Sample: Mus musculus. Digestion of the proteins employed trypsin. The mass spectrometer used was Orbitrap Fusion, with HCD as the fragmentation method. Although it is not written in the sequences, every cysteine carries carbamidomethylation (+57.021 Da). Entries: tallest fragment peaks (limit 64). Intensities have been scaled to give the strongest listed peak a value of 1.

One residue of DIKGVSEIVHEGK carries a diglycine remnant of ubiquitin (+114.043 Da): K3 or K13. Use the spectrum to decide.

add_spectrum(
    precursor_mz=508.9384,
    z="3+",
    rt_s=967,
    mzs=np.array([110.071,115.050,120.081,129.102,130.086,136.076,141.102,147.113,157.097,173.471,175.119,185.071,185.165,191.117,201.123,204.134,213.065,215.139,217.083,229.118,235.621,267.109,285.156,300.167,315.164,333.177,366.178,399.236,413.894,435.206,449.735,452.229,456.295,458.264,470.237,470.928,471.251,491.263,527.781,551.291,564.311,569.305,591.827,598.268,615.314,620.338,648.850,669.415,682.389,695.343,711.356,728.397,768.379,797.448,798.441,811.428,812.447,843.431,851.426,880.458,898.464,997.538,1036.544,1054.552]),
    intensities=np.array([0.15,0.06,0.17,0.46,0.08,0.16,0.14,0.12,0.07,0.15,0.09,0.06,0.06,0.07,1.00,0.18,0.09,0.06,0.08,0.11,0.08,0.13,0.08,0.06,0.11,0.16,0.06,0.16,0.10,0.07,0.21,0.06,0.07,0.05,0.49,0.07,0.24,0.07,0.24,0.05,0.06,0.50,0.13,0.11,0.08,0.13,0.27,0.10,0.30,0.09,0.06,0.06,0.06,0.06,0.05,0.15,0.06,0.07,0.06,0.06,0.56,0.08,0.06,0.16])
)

Evidence: y4 at 470.237, y5 at 569.305 and y8 at 898.464. Fits K3. Does not fit K13. The modified residue is K3: DIK[GG]GVSEIVHEGK.

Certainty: very high
Fragment annotation: imm(H) at 110.071 | y1-H2O at 129.102 | y1-NH3 at 130.086 | y1 at 147.113 | internal GV at 157.097 | a2 at 201.123 | y2 at 204.134 | internal SE at 217.083 | b2 at 229.118 | y4^2 at 235.621 | internal HE at 267.109 | y5^2 at 285.156 | internal K[GG]G at 300.167 | y3-H2O at 315.164 | y3 at 333.177 | internal VHE at 366.178 | internal K[GG]GV at 399.236 | y8^2 at 449.735 | y4-H2O at 452.229 | y4 at 470.237 | b3 at 471.251 | y10^2 at 527.781 | y5-H2O at 551.291 | y5 at 569.305 | y11^2 at 648.850 | y6 at 682.389 | y7 at 811.428 | y8-H2O at 880.458 | y8 at 898.464 | y9 at 997.538 | y10-H2O at 1036.544 | y10 at 1054.552